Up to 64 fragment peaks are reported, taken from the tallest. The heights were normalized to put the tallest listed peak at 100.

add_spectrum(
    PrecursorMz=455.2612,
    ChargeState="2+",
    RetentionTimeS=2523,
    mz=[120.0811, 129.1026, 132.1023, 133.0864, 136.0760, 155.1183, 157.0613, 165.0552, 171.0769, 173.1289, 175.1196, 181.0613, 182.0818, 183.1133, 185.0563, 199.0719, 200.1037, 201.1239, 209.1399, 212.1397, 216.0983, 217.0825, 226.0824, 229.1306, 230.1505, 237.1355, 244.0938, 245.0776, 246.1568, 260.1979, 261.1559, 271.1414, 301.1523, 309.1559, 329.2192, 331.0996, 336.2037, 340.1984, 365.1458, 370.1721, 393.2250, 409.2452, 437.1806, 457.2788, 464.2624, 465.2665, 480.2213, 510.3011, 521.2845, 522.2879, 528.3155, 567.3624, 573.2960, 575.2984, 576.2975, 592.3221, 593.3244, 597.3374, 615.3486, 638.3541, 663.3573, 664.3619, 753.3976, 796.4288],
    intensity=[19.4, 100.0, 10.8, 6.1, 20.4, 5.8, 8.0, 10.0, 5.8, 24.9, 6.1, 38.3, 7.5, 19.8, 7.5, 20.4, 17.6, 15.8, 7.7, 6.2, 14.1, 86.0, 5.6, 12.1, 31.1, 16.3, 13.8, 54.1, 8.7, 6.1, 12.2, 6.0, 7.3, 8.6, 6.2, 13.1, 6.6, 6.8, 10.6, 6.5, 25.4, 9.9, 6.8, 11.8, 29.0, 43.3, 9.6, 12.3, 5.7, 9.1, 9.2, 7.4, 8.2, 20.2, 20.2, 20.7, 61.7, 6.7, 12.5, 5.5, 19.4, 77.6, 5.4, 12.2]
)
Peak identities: y1 = 132.1023 | y2 = 260.1979 | y5 = 567.3624 | b2 = 244.0938 | b4 = 480.2213 | b2-18 = 226.0824 | a2 = 216.0983
Sequence: NEVHVAKI (80%); ISAVQAAHL (10%)
The evidence is split between these peptides.
Observed mass: 908.508 Da

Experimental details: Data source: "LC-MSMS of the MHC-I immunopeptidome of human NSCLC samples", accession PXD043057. This sample is of Homo sapiens origin. Experimental condition: material: lung tumor tissue; clinical group: non-small cell lung carcinoma; extract: MHC class I immunoprecipitation (W6/32), eluted peptides. The analysis was done without digesting the sample with a protease. The mass spectrometer was orbitrap.